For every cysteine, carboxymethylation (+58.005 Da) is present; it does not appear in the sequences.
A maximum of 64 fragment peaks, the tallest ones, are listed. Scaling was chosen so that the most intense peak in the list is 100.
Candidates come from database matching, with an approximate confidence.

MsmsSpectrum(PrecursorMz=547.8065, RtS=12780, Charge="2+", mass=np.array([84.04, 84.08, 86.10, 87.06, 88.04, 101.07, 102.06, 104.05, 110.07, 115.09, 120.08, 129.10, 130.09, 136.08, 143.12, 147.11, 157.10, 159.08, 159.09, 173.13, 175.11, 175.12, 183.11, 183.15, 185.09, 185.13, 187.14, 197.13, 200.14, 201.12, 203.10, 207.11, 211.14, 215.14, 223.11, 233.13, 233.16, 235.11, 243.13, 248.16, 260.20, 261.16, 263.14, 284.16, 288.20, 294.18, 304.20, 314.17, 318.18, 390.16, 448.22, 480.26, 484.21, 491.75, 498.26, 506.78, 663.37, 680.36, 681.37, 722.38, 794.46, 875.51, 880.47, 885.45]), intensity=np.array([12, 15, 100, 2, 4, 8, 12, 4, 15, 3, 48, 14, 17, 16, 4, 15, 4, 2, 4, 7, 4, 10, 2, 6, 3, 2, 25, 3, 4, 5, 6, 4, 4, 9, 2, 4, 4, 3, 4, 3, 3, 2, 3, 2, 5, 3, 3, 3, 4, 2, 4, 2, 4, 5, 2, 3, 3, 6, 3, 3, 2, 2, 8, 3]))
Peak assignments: nothing assigned
Possible identities: no confident match

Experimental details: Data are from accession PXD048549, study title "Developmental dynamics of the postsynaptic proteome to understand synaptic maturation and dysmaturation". Species listed for the study: Callithrix jacchus and Mus musculus. The sample: health: normal; time: adult; extract: postsynaptic density fraction. The digestion used trypsin. How were the spectra acquired? On Q Exactive HF-X, using HCD.